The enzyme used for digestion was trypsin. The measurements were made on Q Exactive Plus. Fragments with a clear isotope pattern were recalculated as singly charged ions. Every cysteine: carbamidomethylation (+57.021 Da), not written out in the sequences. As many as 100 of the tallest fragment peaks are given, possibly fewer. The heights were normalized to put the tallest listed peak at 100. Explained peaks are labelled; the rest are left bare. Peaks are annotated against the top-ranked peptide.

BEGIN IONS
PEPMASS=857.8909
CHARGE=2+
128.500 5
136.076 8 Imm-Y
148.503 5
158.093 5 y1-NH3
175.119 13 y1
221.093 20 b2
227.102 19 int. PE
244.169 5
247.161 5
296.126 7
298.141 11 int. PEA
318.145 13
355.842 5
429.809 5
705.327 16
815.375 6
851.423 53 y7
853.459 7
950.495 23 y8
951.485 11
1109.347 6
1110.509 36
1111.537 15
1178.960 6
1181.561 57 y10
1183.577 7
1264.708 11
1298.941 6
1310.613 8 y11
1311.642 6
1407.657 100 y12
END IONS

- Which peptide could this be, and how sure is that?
  YGSPEACVFTEEVAR
Conf.: 99%
Not ruled out: nothing close

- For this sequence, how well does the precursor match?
  The mass error is +0.2 ppm, as the calculated m/z is 857.8907.